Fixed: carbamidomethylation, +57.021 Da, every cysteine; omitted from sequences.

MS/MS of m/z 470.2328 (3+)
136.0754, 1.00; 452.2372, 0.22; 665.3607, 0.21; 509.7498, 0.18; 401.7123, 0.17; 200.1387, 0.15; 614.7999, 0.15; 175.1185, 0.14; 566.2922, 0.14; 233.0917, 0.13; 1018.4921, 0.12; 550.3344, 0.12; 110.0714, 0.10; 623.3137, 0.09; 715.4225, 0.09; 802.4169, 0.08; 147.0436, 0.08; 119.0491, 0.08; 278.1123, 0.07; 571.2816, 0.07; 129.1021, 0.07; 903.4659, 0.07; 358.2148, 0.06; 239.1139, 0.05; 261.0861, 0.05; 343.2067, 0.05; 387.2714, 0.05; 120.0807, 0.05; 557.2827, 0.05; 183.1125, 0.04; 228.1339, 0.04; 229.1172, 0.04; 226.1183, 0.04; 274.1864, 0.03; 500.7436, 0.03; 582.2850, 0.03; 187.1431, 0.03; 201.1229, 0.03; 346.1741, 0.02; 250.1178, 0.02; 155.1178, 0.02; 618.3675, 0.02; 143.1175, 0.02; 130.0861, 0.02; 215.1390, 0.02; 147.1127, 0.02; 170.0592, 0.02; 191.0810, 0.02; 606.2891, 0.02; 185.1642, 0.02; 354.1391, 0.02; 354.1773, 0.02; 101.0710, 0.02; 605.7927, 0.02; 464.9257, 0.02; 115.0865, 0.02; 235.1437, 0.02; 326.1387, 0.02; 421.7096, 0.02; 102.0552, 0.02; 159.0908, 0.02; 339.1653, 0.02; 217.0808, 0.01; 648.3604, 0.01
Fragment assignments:
ion	m/z
imm Y	136.0754
y7 2+	452.2372
y5	665.3607
y8 2+	509.7498
y6 2+	401.7123
int(NI-CO)	200.1387
y10-NH3 2+	614.7999
y1	175.1185
y9 2+	566.2922
y8	1018.4921
y4	550.3344
imm H	110.0714
y10 2+	623.3137
y6	802.4169
b2	278.1123
y7	903.4659
int(TH)	239.1139
b2-NH3	261.0861
y3	387.2714
y9-H2O 2+	557.2827
int(NI)	228.1339
int(ID)	229.1172
y2	274.1864
y8-H2O 2+	500.7436
int(ID-CO)	201.1229
a2	250.1178
int(DTH)	354.1391
int(DT)	217.0808
Candidates, best first:
1. YNIDTHDYLVR, near certain, 99%
Calculated mass: 1407.6783 Da
Mass error: -1.2 ppm
Explained intensity: 74%
Backbone bonds with an ion: 10 of 10
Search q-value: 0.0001
From protein: Translation initiation factor IF-3 (AXG93_3857s1270, A0A176W3B0)
Residues: 200-210
Protein's organism: Marchantia polymorpha
Precursor neutral mass: 1407.677 Da

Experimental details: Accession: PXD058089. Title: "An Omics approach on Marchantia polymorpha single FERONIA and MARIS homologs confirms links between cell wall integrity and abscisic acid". Sample organism: Marchantia polymorpha. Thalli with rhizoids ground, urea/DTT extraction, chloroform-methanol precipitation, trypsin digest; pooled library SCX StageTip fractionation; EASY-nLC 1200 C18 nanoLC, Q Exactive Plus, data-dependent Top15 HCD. Conditions of this sample: run type: fraction series; material: thallus with rhizoids; pooled conditions: Tak-1, Tak-2, Mpfer-1, Mpmri-1; extract: strong cation exchange fractionation; fraction: SCX fraction 7. The digestion used trypsin. The instrument was Q Exactive Plus, and the fragmentation method was HCD.